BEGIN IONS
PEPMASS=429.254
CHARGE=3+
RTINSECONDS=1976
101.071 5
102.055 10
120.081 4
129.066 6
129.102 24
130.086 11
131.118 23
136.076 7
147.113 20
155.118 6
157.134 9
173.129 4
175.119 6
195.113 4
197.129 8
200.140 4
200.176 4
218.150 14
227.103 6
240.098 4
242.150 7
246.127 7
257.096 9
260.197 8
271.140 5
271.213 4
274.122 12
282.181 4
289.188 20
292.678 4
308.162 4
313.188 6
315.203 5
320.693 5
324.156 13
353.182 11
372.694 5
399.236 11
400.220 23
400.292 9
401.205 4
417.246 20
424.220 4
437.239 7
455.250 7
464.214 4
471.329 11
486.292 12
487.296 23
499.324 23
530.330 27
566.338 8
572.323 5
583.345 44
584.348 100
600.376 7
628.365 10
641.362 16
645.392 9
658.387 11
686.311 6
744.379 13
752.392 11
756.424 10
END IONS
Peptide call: KVSLAEQIQAAK
How sure: 0.99
Formula: C56H100N16O18 | Calculated mass: 1284.7402 Da | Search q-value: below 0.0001 | From protein: Nuclease associated modular domain-containing protein (KIW84_072495, A0A9D4ZV72) | Species: Pisum sativum | Precursor neutral mass: 1284.740 Da | Order not fixed by the main ion series: K1-S3, L4-A5
Annotated peaks:
ion	m/z
y1 +K	147.113
y2 +A	218.150
y3 +A	289.188
y4 +Q	417.246
y5 +I	530.330
y6 +Q	658.387
b3 +KVS	315.203
b5 +LA	499.324
b6 +E	628.365
b7 +Q	756.424
y1-H2O	129.102
y1-NH3	130.086
y2-H2O	200.140
y4-H2O	399.236
y4-NH3	400.220
y6-NH3	641.362
a2	200.176
a5	471.329
a6	600.376
int QAA	271.140
int IQA	313.188
int SLAE	401.205
imm Q	101.071
imm E	102.055

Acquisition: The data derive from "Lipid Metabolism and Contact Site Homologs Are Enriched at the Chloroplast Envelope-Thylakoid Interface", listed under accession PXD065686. Material from Lathyrus oleraceus was analysed. Recorded for this sample: material: chloroplast membrane fraction; extract: sucrose gradient membrane fraction, in-gel tryptic digest. Proteolysis: trypsin. Mass spectrometer used: Orbitrap Eclipse.